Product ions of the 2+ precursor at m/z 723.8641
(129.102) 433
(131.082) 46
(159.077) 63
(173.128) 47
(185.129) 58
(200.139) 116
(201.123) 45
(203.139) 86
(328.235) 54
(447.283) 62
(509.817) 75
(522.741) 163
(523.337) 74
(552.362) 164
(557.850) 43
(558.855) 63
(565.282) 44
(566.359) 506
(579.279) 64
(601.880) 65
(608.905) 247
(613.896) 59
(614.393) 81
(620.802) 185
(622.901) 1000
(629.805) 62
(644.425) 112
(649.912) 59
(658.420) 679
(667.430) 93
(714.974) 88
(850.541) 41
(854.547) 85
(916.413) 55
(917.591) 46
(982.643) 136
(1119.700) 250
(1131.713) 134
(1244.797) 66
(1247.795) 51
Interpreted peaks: {"b2+": 159.077, "b8+": 916.413, "b9++": 522.741, "b10++": 579.279, "b11++": 629.805, "b11-H2O++": 620.802, "a2+": 131.082}
Sequence: SAEKAYHEQLTVA (90%)
Molecular formula: C63H99N17O22; Mass error: -1.0 ppm; Protein match: Tubulin alpha-1C chain (TUBA1C, Q9BQE3); Organism: Homo sapiens; Precursor neutral mass: 1445.714 Da; Order taken from the database: S1-A2, E3-E8, V12-A13

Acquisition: Organisms in this study: Escherichia coli and Homo sapiens. The study asks whether proteasome-derived peptides act as antimicrobial defense peptides and how proteasome composition changes during bacterial infection. A549 lung epithelial cells were infected with Salmonella enterica for 1 or 4 hours in triplicate and analysed by whole-cell shotgun proteomics, peptidomics of proteasome-derived peptides (MAPP) and proteasome pull-down proteomics. Experimental condition: strain: A549; material: cells. No protease was added before measurement. Fragmentation by HCD; spectra measured on Orbitrap Exploris 480.